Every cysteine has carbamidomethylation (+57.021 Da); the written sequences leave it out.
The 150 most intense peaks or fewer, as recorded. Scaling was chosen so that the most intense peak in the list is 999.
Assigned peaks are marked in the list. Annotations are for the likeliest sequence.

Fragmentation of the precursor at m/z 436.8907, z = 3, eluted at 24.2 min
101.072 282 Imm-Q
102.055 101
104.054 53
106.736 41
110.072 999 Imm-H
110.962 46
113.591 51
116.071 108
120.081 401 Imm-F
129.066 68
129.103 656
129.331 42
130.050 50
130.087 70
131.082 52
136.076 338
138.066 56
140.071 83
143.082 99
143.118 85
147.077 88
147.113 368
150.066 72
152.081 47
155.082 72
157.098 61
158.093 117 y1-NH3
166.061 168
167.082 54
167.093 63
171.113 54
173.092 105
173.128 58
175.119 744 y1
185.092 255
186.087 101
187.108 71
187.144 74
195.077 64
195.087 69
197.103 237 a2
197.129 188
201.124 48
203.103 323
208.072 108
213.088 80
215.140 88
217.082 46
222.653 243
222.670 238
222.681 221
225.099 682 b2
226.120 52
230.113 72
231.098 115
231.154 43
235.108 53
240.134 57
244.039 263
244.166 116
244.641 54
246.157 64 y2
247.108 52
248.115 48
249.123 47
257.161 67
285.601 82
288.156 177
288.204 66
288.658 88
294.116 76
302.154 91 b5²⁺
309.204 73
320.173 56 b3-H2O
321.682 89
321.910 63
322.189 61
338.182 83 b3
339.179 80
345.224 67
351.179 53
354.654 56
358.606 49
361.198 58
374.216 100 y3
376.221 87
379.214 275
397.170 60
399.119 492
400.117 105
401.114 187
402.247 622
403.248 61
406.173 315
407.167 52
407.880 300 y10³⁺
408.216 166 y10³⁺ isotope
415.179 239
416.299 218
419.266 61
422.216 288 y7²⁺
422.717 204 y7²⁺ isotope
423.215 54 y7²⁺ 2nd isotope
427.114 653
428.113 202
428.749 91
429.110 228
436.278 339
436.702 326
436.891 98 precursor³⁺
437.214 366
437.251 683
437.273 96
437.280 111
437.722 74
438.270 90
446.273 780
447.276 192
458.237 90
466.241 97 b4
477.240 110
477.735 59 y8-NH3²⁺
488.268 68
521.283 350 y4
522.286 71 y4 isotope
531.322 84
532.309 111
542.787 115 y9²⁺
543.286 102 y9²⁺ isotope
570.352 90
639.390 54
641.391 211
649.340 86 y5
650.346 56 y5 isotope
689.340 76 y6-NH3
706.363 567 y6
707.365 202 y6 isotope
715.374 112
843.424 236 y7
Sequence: SHLQHGQFQAR 0.99
Elemental formula: C56H85N21O16; Protein match: Perilipin-4 (PLIN4, Q96Q06); Residues: 1212-1222; Protein's organism: Homo sapiens; Precursor neutral mass: 1307.650 Da; Residues whose order the peaks leave open: none

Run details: Biological source: Homo sapiens. Experimental condition: material: bladder tissue; method: LC-MS/MS, Q Exactive HF. Ion dissociation was performed by HCD.